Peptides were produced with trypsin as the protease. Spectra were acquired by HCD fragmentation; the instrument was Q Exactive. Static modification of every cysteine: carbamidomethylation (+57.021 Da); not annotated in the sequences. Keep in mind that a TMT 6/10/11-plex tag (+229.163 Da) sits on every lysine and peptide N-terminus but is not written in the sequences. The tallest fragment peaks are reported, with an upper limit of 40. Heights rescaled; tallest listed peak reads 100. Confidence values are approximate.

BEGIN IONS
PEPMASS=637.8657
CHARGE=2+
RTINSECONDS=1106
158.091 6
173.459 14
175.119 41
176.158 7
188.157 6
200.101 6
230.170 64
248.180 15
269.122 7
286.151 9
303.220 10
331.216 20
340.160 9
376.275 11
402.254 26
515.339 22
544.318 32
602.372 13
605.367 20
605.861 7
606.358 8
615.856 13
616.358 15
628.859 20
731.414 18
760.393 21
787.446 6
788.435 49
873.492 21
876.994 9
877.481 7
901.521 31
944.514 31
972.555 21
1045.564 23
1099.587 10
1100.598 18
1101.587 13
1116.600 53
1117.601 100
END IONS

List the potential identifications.
TAISEGLAQR - confident, 99%

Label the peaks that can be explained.
| m/z | ion |
|---|---|
| 158.091 | y1-NH3 |
| 175.119 | y1 |
| 200.101 | internal-AQ |
| 230.170 | cleaved tag |
| 286.151 | y2-NH3 |
| 303.220 | a1 |
| 331.216 | b1 |
| 402.254 | b2 |
| 515.339 | b3 |
| 544.318 | y5 |
| 602.372 | b4 |
| 628.859 | precursor-H2O^2 |
| 731.414 | b5 |
| 760.393 | y7 |
| 788.435 | b6 |
| 901.521 | b7 |
| 944.514 | y9 |
| 972.555 | b8 |

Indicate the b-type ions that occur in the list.
b1, b2, b3, b4, b5, b6, b7 and b8.

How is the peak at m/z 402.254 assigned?
m/z 402.254: b2, the first 2 residues (TA), charge 1+.

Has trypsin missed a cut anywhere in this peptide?
There are none.